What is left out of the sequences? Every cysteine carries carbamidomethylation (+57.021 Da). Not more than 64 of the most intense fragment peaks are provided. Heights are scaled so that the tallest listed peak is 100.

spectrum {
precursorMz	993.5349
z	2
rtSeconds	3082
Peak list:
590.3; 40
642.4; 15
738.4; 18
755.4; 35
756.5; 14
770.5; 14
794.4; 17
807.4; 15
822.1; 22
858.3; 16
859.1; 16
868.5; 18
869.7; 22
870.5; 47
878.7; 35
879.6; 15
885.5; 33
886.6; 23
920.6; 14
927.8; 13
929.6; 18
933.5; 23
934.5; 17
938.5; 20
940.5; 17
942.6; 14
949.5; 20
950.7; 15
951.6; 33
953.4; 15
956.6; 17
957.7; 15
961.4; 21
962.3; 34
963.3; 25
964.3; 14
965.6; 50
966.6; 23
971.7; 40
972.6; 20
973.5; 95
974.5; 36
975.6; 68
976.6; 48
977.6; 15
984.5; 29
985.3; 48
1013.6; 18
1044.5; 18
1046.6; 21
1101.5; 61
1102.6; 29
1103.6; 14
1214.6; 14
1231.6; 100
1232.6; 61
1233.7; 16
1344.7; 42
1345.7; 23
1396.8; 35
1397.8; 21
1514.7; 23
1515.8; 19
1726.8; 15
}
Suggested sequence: TELQGLIGQLDEVSLEKN, 90%
Molecular formula: C85H144N22O32
Calculated mass: 1985.0317 Da
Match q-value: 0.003
Specificity: one end was not made by the enzyme
Order taken from the database: T1-E2, G5-L6, G8-Q9, D11-V13, S14-N18
Peaks accounted for: y11 1231.6; y11 13C 1232.6; y12 1344.7; y5 590.3; b13 1396.8; b7 755.4; y16^2 878.7; prec-H2O^2 984.5; y8 933.5; y12 13C 1345.7; y14 1514.7; y15^2 822.1; y9 1046.6; b13 13C 1397.8; y14 13C 1515.8; b7-NH3 738.4; y8 13C 934.5; b8-H2O 794.4; b9 940.5; b6 642.4; b7 13C 756.5; y11-NH3 1214.6

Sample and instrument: Recorded for this sample: run type: standard; material: synthetic tryptic peptide pool. Instrument = Orbitrap Fusion ETD; fragmentation = CID. Fragment tolerance: 0.5 m/z. Sample: chemically synthesised peptides.